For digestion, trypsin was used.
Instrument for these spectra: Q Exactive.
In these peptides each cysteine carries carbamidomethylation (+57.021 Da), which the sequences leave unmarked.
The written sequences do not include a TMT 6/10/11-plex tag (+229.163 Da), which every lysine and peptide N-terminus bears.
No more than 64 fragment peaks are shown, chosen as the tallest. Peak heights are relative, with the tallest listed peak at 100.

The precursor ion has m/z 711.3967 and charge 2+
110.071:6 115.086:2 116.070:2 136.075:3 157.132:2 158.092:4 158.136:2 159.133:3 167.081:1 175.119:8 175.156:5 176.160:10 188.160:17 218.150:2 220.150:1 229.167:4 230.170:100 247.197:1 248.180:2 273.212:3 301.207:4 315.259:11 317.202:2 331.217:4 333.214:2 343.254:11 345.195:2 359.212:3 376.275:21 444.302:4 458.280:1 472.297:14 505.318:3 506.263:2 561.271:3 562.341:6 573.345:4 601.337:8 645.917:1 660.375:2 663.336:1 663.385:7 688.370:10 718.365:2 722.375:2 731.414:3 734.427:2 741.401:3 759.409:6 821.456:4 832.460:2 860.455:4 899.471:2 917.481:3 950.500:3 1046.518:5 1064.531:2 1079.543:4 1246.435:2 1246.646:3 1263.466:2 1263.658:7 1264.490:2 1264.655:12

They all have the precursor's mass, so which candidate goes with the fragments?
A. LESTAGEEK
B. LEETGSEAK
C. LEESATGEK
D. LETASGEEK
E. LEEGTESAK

C

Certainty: almost certain, 99%
Ions assigned: intact tag (230.170), a(1) (315.259), b(1) (343.254), y(1) (376.275), a(2) (444.302), b(2) (472.297), y(2) (505.318), y(3) (562.341), a(3) (573.345), b(3) (601.337), a(4) (660.375), y(4) (663.385), b(4) (688.370), a(5) (731.414), y(5) (734.427), b(5)-18 (741.401), b(5) (759.409), y(6) (821.456), a(6) (832.460), b(6) (860.455), b(7)-18 (899.471), b(7) (917.481), y(7) (950.500), b(8) (1046.518), y(8) (1079.543)